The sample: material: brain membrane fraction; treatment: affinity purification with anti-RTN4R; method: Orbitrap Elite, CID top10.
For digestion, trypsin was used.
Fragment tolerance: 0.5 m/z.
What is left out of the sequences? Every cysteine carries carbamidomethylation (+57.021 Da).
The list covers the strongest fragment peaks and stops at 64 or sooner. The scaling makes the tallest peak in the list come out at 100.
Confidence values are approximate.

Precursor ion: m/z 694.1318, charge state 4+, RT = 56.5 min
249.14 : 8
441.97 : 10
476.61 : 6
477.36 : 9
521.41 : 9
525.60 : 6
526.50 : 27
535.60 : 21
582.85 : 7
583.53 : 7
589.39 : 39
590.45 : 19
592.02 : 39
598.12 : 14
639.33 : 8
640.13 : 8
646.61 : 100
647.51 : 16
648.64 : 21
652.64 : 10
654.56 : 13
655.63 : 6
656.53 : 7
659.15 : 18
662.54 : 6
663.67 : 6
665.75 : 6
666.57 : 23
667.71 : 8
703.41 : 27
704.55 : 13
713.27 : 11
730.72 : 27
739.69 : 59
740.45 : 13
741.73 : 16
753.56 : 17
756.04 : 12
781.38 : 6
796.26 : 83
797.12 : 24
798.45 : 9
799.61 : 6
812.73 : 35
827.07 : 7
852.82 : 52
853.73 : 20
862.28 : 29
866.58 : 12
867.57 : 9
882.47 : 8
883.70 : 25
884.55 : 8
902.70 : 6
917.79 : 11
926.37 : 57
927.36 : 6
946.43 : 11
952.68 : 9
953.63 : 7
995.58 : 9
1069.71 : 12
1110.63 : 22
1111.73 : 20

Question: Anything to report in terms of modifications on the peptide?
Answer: Yes. Modification list: oxidation on M8.

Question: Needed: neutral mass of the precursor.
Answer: In daltons, 2772.498, from (m/z − 1.00728) × 4.

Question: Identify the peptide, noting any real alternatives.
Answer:
1. HEANLLPM[+15.9949]KEDLALWLTNLLGIRP | 0.95

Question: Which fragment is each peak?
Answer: y8 at 883.70, y10++ at 592.02, y11++ at 648.64, y14++ at 798.45, y16++ at 926.37, y21+++ at 812.73, b13++ at 739.69, b14++ at 796.26, b16++ at 946.43, y8-NH3 at 866.58, b2-H2O at 249.14, y8 iso1 at 884.55

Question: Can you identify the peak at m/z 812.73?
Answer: The peak at m/z 812.73 is assigned to y21+++, which represents the last 21 residues (NLLPMKEDLALWLTNLLGIRP), charge 3+.

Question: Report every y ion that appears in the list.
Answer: y8, y10, y11, y14, y16 and y21.

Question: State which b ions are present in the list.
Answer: b13, b14 and b16.